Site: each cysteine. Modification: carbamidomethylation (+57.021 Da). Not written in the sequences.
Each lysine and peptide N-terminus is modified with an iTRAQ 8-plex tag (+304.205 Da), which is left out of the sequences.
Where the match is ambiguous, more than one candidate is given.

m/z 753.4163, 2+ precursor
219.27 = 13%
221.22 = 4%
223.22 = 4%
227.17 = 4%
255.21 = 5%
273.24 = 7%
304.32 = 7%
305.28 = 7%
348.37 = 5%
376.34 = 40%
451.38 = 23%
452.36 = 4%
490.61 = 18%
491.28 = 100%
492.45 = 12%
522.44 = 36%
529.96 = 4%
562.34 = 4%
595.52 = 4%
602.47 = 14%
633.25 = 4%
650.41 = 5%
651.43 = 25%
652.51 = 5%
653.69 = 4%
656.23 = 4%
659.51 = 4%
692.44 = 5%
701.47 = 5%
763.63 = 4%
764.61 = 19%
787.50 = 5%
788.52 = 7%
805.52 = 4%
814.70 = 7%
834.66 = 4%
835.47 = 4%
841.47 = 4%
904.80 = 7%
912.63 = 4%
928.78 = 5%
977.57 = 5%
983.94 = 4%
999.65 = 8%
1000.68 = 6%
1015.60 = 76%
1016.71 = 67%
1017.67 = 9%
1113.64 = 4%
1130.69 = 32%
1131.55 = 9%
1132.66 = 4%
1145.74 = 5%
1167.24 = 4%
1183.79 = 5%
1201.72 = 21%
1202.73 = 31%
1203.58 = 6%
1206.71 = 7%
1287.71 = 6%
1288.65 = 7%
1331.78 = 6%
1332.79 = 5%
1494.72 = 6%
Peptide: AN[+0.9840]SNLVLQADR
Match probability: 98%
PTMs: deamidation on N2 | Calculated mass: 1504.8152 Da | Precursor error: +1.9 ppm | Share of listed intensity explained: 46% | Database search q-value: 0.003
Assigned peaks: 602.47 y5, 701.47 y6, 814.70 y7, 1015.60 y9, 1130.69 y10, 376.34 b1, 491.28 b2, 692.44 b4, 805.52 b5, 1145.74 b8, 1331.78 b10, 273.24 y2-NH3, 1113.64 y10-NH3, 787.50 b5-H2O, 788.52 b5-NH3, 999.65 b7-H2O, 348.37 a1, 492.45 b2 iso1, 1131.55 y10 iso1, 1332.79 b10 iso1

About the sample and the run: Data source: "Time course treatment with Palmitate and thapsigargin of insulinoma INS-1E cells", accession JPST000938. Sample origin: Rattus rattus. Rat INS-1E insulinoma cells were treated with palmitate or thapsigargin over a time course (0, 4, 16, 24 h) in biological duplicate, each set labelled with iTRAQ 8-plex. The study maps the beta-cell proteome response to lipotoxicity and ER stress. The sample: material: INS-1E insulinoma cells; strain: INS-1E. The protease here was trypsin. Data were collected with CID fragmentation on LTQ Orbitrap Velos. MS2 resolution: low (0.5 m/z tolerance).